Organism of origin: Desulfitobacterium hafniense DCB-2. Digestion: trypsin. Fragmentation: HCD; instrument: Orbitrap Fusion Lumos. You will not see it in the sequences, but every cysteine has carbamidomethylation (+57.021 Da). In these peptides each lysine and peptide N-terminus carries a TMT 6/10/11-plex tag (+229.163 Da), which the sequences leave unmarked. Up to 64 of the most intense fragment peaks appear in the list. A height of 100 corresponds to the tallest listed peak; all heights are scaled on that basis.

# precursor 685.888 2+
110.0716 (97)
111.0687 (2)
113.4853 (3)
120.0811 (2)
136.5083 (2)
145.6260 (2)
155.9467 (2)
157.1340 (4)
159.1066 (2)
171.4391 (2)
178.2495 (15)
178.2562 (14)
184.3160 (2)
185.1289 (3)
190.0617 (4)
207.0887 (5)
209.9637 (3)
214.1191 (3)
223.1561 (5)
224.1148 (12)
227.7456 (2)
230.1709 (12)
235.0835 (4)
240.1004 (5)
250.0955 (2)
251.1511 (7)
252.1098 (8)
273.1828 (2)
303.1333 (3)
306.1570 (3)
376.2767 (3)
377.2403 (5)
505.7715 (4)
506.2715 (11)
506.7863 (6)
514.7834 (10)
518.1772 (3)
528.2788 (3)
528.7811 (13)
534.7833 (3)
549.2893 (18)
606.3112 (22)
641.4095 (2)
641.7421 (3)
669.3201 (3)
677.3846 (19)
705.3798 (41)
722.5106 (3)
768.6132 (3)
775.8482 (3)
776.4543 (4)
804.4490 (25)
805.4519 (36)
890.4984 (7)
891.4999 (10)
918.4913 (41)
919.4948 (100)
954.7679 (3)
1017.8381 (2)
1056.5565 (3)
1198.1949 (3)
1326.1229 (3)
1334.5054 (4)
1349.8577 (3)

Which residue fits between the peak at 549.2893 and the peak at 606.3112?
Gap 57.0219: glycine (G), residue mass 57.0215.

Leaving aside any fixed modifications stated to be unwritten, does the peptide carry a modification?
No modification to report.

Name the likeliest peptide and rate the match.
#1 FGDGVVNHLAL (firm, 98%)

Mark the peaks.
  919.4948 y9-H2O
  110.0716 imm(H)
  705.3798 b5
  918.4913 b7
  804.4490 b6
  606.3112 b4
  677.3846 a5
  549.2893 b3
  230.1709 intact tag
  224.1148 internal-NH-CO
  252.1098 internal-NH
  890.4984 a7
  251.1511 internal-HL
  223.1561 internal-HL-CO
  377.2403 b1
  776.4543 a6
  214.1191 internal-VN
  528.2788 b8++
  185.1289 y2-H2O
  120.0811 imm(F)

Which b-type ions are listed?
b1, b3, b4, b5, b6, b7 and b8.

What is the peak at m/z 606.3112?
m/z 606.3112, ion b4, the first 4 residues (FGDG), charge 1+.